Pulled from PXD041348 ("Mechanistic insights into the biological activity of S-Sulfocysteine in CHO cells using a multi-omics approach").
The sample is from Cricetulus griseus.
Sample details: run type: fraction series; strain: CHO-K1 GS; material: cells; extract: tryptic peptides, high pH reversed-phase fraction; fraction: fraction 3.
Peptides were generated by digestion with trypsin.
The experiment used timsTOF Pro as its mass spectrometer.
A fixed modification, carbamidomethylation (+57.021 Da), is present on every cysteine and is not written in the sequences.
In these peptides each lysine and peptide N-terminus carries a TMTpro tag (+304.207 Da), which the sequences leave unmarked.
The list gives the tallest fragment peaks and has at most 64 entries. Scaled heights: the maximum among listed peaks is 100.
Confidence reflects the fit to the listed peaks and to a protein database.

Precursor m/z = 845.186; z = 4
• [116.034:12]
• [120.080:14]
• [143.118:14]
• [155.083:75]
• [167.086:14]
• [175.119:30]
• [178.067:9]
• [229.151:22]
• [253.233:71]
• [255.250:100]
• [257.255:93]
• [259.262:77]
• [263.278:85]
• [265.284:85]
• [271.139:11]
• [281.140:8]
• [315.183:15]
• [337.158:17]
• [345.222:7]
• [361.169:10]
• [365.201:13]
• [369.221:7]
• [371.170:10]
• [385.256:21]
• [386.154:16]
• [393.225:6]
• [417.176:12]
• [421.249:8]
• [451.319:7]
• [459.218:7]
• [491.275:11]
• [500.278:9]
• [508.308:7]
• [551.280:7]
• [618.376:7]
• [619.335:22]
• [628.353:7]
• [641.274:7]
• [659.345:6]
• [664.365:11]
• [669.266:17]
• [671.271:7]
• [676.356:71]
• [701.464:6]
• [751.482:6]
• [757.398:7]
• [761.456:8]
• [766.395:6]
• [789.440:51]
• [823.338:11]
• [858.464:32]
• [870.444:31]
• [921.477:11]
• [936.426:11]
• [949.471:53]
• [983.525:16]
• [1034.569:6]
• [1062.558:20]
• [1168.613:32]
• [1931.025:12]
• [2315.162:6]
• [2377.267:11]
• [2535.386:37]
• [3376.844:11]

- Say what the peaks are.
  175.119 → y1
385.256 → y3
491.275 → b2
500.278 → y4
551.280 → int PGEPGL
619.335 → b3
669.266 → int PCQPGE
676.356 → b4
789.440 → b5
870.444 → y7
921.477 → a6
949.471 → b6
983.525 → y8
1062.558 → b7
1168.613 → y10
1931.025 → y18

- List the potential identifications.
    DAQGLCIPCQPGEPGLLVGQINQQDPLR [0.99]

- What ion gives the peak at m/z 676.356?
  Ion: b4. m/z: 676.356. Corresponds to the first 4 residues (DAQG), charge 1+.

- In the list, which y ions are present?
  y1, y3, y4, y7, y8, y10 and y18.